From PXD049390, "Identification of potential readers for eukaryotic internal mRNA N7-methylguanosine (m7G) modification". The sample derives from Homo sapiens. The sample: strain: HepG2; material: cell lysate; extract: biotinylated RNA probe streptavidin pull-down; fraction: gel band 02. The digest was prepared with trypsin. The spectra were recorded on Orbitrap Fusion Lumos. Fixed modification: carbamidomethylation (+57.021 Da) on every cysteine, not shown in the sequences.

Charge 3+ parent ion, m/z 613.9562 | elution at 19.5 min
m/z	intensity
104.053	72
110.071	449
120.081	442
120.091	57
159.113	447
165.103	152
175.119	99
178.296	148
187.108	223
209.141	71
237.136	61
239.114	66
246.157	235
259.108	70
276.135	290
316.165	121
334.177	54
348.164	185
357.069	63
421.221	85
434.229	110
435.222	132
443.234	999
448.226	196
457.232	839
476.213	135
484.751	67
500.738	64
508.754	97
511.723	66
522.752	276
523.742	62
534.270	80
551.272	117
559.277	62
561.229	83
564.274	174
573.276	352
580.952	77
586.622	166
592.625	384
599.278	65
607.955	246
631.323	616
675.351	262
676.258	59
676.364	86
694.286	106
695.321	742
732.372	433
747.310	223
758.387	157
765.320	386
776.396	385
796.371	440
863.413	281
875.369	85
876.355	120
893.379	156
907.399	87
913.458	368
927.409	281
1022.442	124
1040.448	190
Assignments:
m/z 104.053: imm M
m/z 110.071: imm H
m/z 120.081: imm F
m/z 175.119: y1
m/z 239.114: internal TH
m/z 259.108: b2-18
m/z 316.165: y5-64^2
m/z 348.164: y5^2
m/z 448.226: b7-18^2
m/z 457.232: b7^2
m/z 522.752: b8^2
m/z 534.270: y4-64
m/z 564.274: b9-18^2
m/z 573.276: b9^2
m/z 592.625: parent-64^3
m/z 607.955: parent-18^3
m/z 631.323: y5-64
m/z 675.351: b5
m/z 695.321: y5
m/z 732.372: y6-64
m/z 758.387: b6-18
m/z 776.396: b6
m/z 796.371: y6
m/z 863.413: y7-64
m/z 913.458: b7
m/z 927.409: y7
Potential peptides:
1) FERLETHMTPEM(+15.99)FR (good)
PTMs: oxidation on M12
Molecular formula: C80H122N22O24S2
Calculated mass: 1838.8444 Da
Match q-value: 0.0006
Taxon: Homo sapiens
Observed mass: 1838.847 Da
Stretches of unproven order: F1-E5, P10-F13